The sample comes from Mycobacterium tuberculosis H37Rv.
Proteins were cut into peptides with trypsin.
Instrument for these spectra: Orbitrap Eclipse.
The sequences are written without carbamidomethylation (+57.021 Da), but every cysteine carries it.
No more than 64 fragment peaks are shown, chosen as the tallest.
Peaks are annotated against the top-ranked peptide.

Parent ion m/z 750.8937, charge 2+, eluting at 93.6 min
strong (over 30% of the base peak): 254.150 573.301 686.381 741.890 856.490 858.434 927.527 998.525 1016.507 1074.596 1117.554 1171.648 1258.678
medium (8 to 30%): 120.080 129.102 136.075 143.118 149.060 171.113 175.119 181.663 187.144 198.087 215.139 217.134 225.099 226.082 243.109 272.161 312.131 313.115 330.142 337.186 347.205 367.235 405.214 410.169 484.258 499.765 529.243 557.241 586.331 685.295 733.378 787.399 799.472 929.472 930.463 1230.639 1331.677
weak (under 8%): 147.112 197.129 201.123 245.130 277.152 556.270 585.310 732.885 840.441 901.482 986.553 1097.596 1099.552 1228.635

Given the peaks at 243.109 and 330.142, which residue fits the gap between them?
A difference of 87.033 is observed; it matches serine (S), residue mass 87.032.

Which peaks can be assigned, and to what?
m/z 175.119: y1
m/z 347.205: y3
m/z 573.301: y5
m/z 686.381: y6
m/z 799.472: y7
m/z 856.490: y8
m/z 927.527: y9
m/z 1074.596: y10
m/z 1171.648: y11
m/z 586.331: y11^2
m/z 1258.678: y12
m/z 243.109: b2
m/z 330.142: b3
m/z 556.270: y5-17
m/z 225.099: b2-18
m/z 226.082: b2-17
m/z 312.131: b3-18
m/z 313.115: b3-17
m/z 410.169: b4-17
m/z 557.241: b5-17
m/z 685.295: b7-17
m/z 741.890: parent-18^2
m/z 143.118: internal-GI-28
m/z 171.113: internal-GI
m/z 217.134: internal-PF-28
m/z 245.130: internal-PF
m/z 120.080: Imm-F

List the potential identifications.
QNSPFAGILPEATR
Estimated confidence: 0.99

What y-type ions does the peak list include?
y1, y3, y5, y6, y7, y8, y9, y10, y11 and y12.